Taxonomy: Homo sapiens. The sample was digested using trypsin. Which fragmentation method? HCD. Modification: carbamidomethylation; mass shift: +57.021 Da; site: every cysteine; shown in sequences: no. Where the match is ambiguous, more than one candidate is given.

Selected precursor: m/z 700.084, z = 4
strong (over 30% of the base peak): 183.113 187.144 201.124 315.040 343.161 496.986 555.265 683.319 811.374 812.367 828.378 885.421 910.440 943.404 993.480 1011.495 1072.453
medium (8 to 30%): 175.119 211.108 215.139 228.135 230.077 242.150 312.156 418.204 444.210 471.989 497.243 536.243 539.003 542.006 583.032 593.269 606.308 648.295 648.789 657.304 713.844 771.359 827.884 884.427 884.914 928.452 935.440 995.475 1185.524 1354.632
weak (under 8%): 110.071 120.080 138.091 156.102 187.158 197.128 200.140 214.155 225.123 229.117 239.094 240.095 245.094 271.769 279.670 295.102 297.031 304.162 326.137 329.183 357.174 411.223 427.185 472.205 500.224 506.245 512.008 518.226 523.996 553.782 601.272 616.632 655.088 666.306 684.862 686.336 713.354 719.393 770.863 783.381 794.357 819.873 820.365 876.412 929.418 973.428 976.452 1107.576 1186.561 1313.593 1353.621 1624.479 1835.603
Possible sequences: {"EVTSHFQVTLNDIQLQ[Deamidated]MEQHNER": "secure"}
Mods: deamidation on Q16
Elemental formula: C118H185N35O42S
Share of listed intensity explained: 71%
Bonds covered: 16 of 22
Protein: Alpha-taxilin (TXLNA, P40222)
Protein positions: 272-294
Protein's organism: Homo sapiens
Annotated peaks: y1 at 175.119, y2 at 304.162, y3 at 418.204, y4 at 555.265, y5 at 683.319, y6 at 812.367, y7 at 943.404, y7 2+ at 472.205, y8 at 1072.453, y9 at 1185.524, y9 2+ at 593.269, y10 at 1313.593, y10 2+ at 657.304, y11 2+ at 713.844, y12 2+ at 771.359, y13 2+ at 828.378, y14 2+ at 884.914, y15 2+ at 935.440, b2 at 229.117, b8 at 928.452, b12 2+ at 686.336, b17 2+ at 993.480, y5-NH3 at 666.306, y6-H2O at 794.357, y10-H2O 2+ at 648.295, y10-NH3 2+ at 648.789, y13-NH3 2+ at 819.873, y14-NH3 2+ at 876.412, y16-NH3 2+ at 976.452, b2-H2O at 211.108, b3-H2O at 312.156, b5-H2O at 536.243, b7-H2O at 811.374, b8-H2O at 910.440, b9-H2O at 1011.495, b9-H2O 2+ at 506.245, b12-H2O at 1353.621, b12-NH3 at 1354.632, a2 at 201.124, TL-CO internal at 187.144, TL-H2O internal at 197.128, QV-CO internal at 200.140, IQ-CO internal at 214.155, TL internal at 215.139, QV internal at 228.135, ND internal at 230.077, IQ internal at 242.150, QVT internal at 329.183, LND internal at 343.161, DIQ internal at 357.174, TLND internal at 444.210, SHFQ internal at 500.224, immonium H at 110.071, immonium F at 120.080, y14 2+ M+1 at 885.421